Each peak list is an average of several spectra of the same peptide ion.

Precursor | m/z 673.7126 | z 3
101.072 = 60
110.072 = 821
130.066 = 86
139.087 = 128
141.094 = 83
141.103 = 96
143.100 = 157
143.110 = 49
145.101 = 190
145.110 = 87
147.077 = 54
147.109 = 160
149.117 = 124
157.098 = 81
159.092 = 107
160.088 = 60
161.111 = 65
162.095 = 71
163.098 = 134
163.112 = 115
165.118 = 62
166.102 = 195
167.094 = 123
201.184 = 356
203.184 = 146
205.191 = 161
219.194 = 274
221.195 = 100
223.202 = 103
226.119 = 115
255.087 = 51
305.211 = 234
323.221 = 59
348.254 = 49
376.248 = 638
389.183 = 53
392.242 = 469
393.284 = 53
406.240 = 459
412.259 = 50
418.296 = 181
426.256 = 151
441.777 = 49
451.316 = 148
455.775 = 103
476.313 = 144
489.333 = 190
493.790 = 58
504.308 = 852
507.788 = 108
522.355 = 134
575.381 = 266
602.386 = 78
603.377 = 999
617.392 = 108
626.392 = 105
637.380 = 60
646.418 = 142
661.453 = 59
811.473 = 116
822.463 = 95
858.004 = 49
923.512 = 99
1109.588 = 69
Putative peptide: (+304.21)-IAQGHVWTGQDAK(+304.21)
Assignment confidence: very strong, 99%
Modified residues: an iTRAQ 8-plex tag on the N-terminus and an iTRAQ 8-plex tag on K13
Chemical formula: C76[13C]14H143N25[15N]2O25
Share of listed intensity explained: 28%
Bond coverage: 10 of 12
Taxon: Escherichia coli
Residues the ladder does not order: G4-H5, G9-Q10
Ion assignments:
110.07,Imm-H
406.24,b(5)(2+)
305.21,tag ion
489.33,b(2)
418.30,b(1)
451.32,y(1)
522.36,y(2)
811.47,b(5)
617.39,b(3)
159.09,Imm-W
455.78,b(6)(2+)
923.51,y(6)
822.46,y(5)
1109.59,y(7)
637.38,y(3)
101.07,Imm-Q

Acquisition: The analysed material came from Escherichia coli. The method of fragmentation was HCD.